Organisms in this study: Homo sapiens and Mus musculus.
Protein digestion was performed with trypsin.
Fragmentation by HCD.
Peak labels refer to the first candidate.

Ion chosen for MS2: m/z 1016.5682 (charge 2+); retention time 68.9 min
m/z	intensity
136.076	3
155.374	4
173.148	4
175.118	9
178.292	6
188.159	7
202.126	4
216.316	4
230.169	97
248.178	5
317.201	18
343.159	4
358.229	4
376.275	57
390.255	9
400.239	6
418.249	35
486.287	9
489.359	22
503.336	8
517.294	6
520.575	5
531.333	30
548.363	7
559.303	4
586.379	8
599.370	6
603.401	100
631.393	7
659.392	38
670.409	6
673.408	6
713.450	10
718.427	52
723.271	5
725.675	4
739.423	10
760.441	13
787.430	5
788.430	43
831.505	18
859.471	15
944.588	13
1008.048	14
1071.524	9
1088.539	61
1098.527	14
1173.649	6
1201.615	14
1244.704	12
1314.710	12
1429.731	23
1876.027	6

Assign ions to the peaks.
230.169 [whole tag], 317.201 [b1], 343.159 [int. NDI], 376.275 [y1], 390.255 [a2], 400.239 [b2-H2O], 418.249 [b2], 489.359 [y2], 503.336 [a3], 531.333 [b3], 586.379 [y3-NH3], 603.401 [y3], 631.393 [a4], 659.392 [b4], 718.427 [y4], 760.441 [a5], 788.430 [b5], 831.505 [y5], 859.471 [b6], 944.588 [y6], 1008.048 [p-NH3^2], 1071.524 [b8-NH3], 1088.539 [b8], 1201.615 [b9], 1244.704 [y9], 1314.710 [b10], 1429.731 [b11]

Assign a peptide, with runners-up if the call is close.
(+229.16)-STLQEANDILN(+0.98)NLK(+229.16)
Certainty: 99%
Not ruled out: -

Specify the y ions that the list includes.
y1, y2, y3, y4, y5, y6 and y9.

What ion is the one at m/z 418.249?
Identity of m/z 418.249: b2 - the first 2 residues (ST), charge 1+.